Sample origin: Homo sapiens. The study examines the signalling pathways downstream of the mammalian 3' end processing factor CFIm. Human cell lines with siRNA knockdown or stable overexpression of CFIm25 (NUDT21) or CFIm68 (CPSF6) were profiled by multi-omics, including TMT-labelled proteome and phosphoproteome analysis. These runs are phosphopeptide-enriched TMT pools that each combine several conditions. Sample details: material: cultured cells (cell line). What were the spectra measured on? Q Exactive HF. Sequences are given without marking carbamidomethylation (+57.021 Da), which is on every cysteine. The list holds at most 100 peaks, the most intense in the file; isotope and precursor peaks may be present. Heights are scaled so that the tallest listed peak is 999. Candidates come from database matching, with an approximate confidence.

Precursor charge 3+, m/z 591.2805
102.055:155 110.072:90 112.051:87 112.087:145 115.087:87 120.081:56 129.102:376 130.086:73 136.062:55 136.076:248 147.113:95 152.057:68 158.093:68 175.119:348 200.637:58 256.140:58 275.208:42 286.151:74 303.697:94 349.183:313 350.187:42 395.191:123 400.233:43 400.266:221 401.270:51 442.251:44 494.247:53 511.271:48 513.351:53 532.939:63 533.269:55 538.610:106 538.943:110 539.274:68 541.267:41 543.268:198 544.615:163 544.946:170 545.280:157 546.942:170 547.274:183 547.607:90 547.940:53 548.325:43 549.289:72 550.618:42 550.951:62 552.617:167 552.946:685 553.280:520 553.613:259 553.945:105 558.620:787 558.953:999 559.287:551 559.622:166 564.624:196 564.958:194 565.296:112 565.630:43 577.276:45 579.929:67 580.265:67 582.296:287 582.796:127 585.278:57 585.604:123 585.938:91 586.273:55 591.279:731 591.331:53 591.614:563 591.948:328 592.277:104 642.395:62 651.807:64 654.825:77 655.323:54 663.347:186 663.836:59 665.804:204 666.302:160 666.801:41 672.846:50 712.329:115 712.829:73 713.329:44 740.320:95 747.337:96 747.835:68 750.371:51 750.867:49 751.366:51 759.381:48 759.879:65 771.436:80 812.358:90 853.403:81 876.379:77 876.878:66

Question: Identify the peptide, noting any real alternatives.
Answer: {"RERS[Phospho]PGRLFEDSSR": 0.99}

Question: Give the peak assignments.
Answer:
175.119 → y1
349.183 → y3
740.320 → y6
853.403 → y7
582.296 → y10(2+)
286.151 → b2
442.251 → b3
712.329 → b11(2+)
158.093 → y1-17
759.381 → y13-98(2+)
511.271 → b4-98
256.140 → b4-98(2+)
663.347 → b11-98(2+)
747.337 → b12-17(2+)
750.371 → b13-98(2+)
558.620 → precursor-98(3+)
585.278 → precursor-18(3+)
585.604 → precursor-17(3+)
591.279 → precursor(3+)
102.055 → immonium E
112.087 → immonium R-17
120.081 → immonium F
350.187 → y3 isotope
558.953 → precursor-98(3+) isotope
559.287 → precursor-98(3+) 2nd isotope
559.622 → precursor-98(3+) 3rd isotope
582.796 → y10(2+) isotope
585.938 → precursor-17(3+) isotope
586.273 → precursor-17(3+) 2nd isotope
591.614 → precursor(3+) isotope
591.948 → precursor(3+) 2nd isotope
592.277 → precursor(3+) 3rd isotope
712.829 → b11(2+) isotope
713.329 → b11(2+) 2nd isotope
747.835 → b12-17(2+) isotope
750.867 → b13-98(2+) isotope
751.366 → b13-98(2+) 2nd isotope
759.879 → y13-98(2+) isotope

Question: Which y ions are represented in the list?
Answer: y1, y3, y6, y7 and y10.